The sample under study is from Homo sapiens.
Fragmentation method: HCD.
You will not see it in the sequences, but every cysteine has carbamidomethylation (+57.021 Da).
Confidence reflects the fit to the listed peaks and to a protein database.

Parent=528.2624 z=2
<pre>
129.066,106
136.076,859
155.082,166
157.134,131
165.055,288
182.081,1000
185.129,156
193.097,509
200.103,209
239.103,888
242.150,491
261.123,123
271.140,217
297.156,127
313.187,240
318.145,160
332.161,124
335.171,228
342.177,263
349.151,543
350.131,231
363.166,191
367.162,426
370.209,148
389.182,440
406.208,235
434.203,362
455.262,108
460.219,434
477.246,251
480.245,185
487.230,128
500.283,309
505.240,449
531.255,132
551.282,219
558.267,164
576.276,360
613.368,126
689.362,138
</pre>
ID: AGAYAAALQGY (0.99)
PTMs: none
Precursor error: +1.8 ppm
Matched intensity: 70%
Bonds covered: 9 of 10
Protein: Sorting nexin-15 (SNX15, Q9NRS6)
Stretches of unproven order: A1-G2
Fragment ions:
<pre>
129.066,106 b_2
136.076,859 immonium Y
155.082,166 none
157.134,131 internal AL-CO
165.055,288 none
182.081,1000 y_1
185.129,156 internal AL
193.097,509 none
200.103,209 b_3
239.103,888 y_2
242.150,491 internal LQ
261.123,123 none
271.140,217 none
297.156,127 none
313.187,240 internal ALQ
318.145,160 none
332.161,124 none
335.171,228 a_4
342.177,263 none
349.151,543 y_3-H2O
350.131,231 y_3-NH3
363.166,191 b_4
367.162,426 y_3
370.209,148 internal ALQG
389.182,440 none
406.208,235 a_5
434.203,362 b_5
455.262,108 none
460.219,434 none
477.246,251 a_6
480.245,185 y_4
487.230,128 b_6-H2O
500.283,309 none
505.240,449 b_6
531.255,132 none
551.282,219 y_5
558.267,164 b_7-H2O
576.276,360 b_7
613.368,126 none
689.362,138 b_8
</pre>